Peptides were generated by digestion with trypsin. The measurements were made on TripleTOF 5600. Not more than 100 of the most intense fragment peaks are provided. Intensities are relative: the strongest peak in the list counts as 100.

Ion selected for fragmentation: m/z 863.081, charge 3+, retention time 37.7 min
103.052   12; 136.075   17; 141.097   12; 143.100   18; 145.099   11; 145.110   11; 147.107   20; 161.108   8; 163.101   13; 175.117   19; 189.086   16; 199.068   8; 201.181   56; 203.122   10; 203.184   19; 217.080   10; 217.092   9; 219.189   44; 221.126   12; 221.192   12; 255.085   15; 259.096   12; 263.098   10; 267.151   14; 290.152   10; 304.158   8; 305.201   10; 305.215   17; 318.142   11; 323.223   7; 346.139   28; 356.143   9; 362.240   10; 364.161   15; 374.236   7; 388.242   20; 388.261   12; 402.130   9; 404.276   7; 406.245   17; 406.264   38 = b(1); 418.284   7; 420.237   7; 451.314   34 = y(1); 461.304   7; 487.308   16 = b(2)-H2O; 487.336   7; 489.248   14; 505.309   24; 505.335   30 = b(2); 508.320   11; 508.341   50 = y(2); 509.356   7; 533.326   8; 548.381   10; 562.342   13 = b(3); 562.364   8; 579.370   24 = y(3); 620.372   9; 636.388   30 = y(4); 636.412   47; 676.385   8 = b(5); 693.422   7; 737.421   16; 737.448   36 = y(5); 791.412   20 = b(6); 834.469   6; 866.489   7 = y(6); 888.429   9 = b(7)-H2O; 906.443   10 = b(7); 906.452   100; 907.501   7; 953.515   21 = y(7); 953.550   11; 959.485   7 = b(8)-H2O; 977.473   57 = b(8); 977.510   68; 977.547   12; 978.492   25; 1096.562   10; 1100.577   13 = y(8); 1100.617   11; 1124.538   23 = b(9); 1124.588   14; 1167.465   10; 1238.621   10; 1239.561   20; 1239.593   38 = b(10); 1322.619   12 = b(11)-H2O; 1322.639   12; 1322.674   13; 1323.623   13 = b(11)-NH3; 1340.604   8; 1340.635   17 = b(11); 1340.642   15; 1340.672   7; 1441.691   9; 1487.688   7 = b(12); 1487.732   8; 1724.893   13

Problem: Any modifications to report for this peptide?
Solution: Yes. What should be reported: an iTRAQ 8-plex tag on the N-terminus, deamidation on N10 and an iTRAQ 8-plex tag on K20.

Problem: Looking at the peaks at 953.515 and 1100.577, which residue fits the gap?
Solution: Measured gap 147.062 versus residue mass 147.068: a match to phenylalanine (F).

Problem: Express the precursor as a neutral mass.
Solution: It comes to 2586.221 Da, via (m/z − 1.00728) × 3.

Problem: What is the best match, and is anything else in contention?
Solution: [iTRAQ8plex]-TVGGGDDAFN[Deamidated]TFFSETGAGK[iTRAQ8plex] [0.98]

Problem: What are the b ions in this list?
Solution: b1, b2, b3, b5, b6, b7, b8, b9, b10, b11 and b12.

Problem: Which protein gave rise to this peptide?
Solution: Tubulin alpha chain (Ahy_A07g033303, A0A445BU13), residues 41 to 60; it is shared, with other genes numbering 1.

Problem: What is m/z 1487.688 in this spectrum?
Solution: m/z 1487.688 corresponds to b(12), i.e. the first 12 residues (TVGGGDDAFNTF), charge 1+.

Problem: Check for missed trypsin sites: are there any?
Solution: No site was missed.